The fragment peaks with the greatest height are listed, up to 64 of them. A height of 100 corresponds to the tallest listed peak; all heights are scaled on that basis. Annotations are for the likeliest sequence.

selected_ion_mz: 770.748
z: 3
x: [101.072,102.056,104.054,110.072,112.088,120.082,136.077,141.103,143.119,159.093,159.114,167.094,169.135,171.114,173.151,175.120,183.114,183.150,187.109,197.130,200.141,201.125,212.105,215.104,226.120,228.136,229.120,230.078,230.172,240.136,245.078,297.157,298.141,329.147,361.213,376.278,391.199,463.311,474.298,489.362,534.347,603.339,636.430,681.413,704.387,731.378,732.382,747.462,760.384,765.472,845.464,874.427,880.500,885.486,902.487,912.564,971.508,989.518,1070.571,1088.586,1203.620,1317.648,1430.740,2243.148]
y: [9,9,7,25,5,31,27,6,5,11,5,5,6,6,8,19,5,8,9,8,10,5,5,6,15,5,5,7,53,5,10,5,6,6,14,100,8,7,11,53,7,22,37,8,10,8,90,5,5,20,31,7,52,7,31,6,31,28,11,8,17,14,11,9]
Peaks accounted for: y1 +K[TMT6plex] at 376.278, y2 +I at 489.362, y3 +F at 636.430, y4 +E at 765.472, y5 +N[Deamidated] at 880.500, b1 +[TMT6plex]-M at 361.213, b2 +L at 474.298, b3 +E at 603.339, b4 +E at 732.382, b5 +I at 845.464, b6 +G at 902.487, b7 +S at 989.518, b8 +V at 1088.586, b9 +D at 1203.620, b10 +N at 1317.648, b11 +I at 1430.740, y4-18 at 747.462, b7-18 at 971.508, b8-18 at 1070.571, a4 at 704.387, int(IG-28) at 143.119, int(SV-28) at 159.114, int(IG) at 171.114, int(SV) at 187.109, int(NI-28) at 200.141, int(IN[Deamidated]-28) at 201.125, int(VD) at 215.104, int(NI) at 228.136, int(IN[Deamidated]) at 229.120, int(DN) at 230.078, int(N[Deamidated]E) at 245.078, int(VDN) at 329.147, immonium E at 102.056, immonium M at 104.054, immonium F at 120.082, tag ion at 230.172
Peptide: [TMT6plex]-MLEEIGSVDNIN[Deamidated]EFIK[TMT6plex] [near certain]
Elemental formula: C97[13C]8H170N20[15N]2O33S | Share of listed intensity explained: 76% | From protein: Citrate synthase (cisY, Q0K8G2) | Location: 279-294 | Precursor neutral mass: 2309.222 Da | Order not fixed by the main ion series: none

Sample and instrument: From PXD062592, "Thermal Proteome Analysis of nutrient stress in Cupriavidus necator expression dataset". The origin of the sample is Cupriavidus necator H16. Experimental condition: strain: H16; material: cells. Digestion enzyme: trypsin. Run on Q Exactive. The peak lists were processed by MaxQuant, which moves fragments of known charge to their 1+ m/z.